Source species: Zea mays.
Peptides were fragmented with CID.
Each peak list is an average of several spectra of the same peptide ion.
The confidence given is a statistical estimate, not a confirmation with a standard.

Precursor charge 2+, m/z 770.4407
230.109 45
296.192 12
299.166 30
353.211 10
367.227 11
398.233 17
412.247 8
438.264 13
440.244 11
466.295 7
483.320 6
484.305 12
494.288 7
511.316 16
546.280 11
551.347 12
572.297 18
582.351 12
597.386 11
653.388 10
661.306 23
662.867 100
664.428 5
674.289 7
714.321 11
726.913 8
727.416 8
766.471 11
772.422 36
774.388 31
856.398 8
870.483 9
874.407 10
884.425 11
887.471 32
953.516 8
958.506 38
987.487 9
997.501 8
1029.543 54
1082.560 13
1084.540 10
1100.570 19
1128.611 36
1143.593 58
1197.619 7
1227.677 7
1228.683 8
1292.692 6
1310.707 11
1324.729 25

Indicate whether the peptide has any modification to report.
No, none to report.

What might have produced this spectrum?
{"SKPVVAALIDELER": "99%"}

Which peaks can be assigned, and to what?
ion	m/z
internal PVV	296.192
internal PVVA	367.227
b4	412.247
internal PVVAA	438.264
a5	483.320
b5-NH3	494.288
b5	511.316
y4	546.280
internal PVVAAL	551.347
b6	582.351
b7	653.388
y5	661.306
y12++	662.867
y13++	726.913
y13++ isotope	727.416
b8	766.471
y6	774.388
y7	887.471
y8	958.506
y9	1029.543
y10	1128.611
y11	1227.677
y11 isotope	1228.683
y12	1324.729

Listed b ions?
b4, b5, b6, b7 and b8.

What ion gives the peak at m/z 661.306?
Ion y5 is the peak at m/z 661.306: the last 5 residues (DELER), charge 1+.

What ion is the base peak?
The ion observed at m/z 662.867 is y12++. It represents the last 12 residues (PVVAALIDELER), charge 2+.

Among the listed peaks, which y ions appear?
y4, y5, y6, y7, y8, y9, y10, y11, y12 and y13.